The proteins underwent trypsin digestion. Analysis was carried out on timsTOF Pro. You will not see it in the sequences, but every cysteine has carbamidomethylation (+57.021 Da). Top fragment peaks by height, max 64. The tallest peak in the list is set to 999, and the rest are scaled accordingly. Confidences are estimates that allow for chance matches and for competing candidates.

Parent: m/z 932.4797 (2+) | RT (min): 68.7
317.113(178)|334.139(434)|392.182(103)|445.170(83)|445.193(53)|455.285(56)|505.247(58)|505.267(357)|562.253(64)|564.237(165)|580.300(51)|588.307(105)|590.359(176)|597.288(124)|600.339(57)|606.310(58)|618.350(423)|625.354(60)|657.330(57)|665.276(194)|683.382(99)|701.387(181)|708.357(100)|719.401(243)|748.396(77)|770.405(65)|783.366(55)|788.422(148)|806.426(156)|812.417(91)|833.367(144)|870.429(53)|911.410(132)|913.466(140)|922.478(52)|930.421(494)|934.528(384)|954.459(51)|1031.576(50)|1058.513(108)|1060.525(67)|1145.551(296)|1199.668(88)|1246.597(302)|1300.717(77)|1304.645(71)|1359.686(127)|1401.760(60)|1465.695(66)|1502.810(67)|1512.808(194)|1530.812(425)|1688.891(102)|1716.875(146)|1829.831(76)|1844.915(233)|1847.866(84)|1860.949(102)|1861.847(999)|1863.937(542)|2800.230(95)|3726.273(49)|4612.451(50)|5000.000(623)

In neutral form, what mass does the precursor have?
First m/z − 1.00728, then × 2: 1862.945 Da.

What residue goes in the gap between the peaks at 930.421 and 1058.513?
Subtraction gives 128.092, which matches the residue mass of lysine (K) (128.095).

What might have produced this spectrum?
ILYDLTSKPPATTEWE
How sure: 99%

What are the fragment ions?
334.14 is y2; 392.18 is internal-LYD; 445.17 is y3-H2O; 505.27 is b4; 564.24 is y4; 590.36 is a5; 597.29 is internal-PPATTE; 600.34 is b11++; 618.35 is b5; 665.28 is y5; 701.39 is b13++; 719.40 is b6; 788.42 is b7-H2O; 806.43 is b7; 833.37 is y7; 930.42 is y8; 934.53 is b8; 1031.58 is b9; 1058.51 is y9; 1145.55 is y10; 1199.67 is b11; 1246.60 is y11; 1300.72 is b12; 1359.69 is y12; 1401.76 is b13; 1502.81 is a14; 1512.81 is b14-H2O; 1530.81 is b14; 1688.89 is a15; 1716.88 is b15; 1863.94 is prec

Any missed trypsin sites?
None.